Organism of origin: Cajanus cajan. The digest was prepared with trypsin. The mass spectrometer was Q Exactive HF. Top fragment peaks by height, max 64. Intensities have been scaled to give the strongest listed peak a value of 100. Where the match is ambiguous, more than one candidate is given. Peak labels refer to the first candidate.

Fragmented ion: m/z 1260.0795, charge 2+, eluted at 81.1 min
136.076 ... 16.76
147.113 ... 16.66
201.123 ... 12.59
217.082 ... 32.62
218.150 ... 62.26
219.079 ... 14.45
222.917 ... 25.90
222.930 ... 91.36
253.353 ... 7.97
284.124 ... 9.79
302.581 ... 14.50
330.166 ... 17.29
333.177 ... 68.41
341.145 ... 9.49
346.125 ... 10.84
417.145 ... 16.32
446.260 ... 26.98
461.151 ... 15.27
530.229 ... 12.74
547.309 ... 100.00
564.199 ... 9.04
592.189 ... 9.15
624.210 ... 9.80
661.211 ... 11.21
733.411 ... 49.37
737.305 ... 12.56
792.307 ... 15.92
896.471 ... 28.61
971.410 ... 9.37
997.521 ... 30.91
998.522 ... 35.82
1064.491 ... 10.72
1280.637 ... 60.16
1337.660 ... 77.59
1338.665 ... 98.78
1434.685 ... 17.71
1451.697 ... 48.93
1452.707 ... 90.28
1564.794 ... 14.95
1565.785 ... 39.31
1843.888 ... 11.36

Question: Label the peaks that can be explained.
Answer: y1 +K (147.113) | y2 +A (218.150) | y3 +D (333.177) | y4 +L (446.260) | y5 +T (547.309) | y7 +SV (733.411) | y8 +Y (896.471) | y9 +T (997.521) | y12 +PGE (1280.637) | y13 +G (1337.660) | y14 +N (1451.697) | y15 +L (1564.794) | b2 +IS (201.123) | b7 (792.307) | y14-NH3 (1434.685) | b5-H2O (530.229) | internal SE (217.082) | internal SM (219.079) | internal PGE (284.124) | internal TLD (330.166) | internal GPGE (341.145) | internal SEE (346.125) | internal SEED (461.151) | Y immonium (136.076) | y9 13C (998.522) | y13 13C (1338.665)

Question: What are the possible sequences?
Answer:
- ISMSEEDYLNGPGETYSVTLDAK	99%

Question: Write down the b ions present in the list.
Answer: b2 and b7.